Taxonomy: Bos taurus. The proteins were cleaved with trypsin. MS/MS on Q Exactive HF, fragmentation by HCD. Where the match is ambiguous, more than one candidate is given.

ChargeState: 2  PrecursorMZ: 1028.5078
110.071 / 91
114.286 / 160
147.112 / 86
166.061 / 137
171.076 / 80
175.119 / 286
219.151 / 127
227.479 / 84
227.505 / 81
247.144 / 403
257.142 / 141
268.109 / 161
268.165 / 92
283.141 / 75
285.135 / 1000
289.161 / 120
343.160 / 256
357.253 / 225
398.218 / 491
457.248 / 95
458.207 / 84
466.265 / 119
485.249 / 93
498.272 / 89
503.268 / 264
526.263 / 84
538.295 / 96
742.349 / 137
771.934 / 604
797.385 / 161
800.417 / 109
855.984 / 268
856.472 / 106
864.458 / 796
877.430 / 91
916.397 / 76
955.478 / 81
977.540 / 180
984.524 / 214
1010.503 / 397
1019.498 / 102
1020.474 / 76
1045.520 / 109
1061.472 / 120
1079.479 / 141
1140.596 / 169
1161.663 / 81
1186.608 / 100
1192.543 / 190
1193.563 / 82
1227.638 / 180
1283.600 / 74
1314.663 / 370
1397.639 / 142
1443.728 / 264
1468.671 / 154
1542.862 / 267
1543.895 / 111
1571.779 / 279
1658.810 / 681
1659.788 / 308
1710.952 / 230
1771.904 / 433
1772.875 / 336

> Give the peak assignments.
110.071 -> imm. H, 175.119 -> y1, 257.142 -> a2, 285.135 -> b2, 398.218 -> b3, 485.249 -> b4, 538.295 -> y4, 742.349 -> b6, 864.458 -> y7, 877.430 -> y15-H2O++, 977.540 -> y8, 1019.498 -> parent-H2O++, 1061.472 -> b9-H2O, 1079.479 -> b9, 1140.596 -> y9, 1192.543 -> b10, 1227.638 -> y10, 1314.663 -> y11, 1443.728 -> y12, 1571.779 -> y13, 1658.810 -> y14, 1771.904 -> y15

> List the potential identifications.
FHLSQESSYIPTQYSLR [99%]

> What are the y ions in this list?
y1, y4, y7, y8, y9, y10, y11, y12, y13, y14 and y15.

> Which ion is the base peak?
The peak at m/z 285.135 comes from b2, that is, the first 2 residues (FH), charge 1+.

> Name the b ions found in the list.
b2, b3, b4, b6, b9 and b10.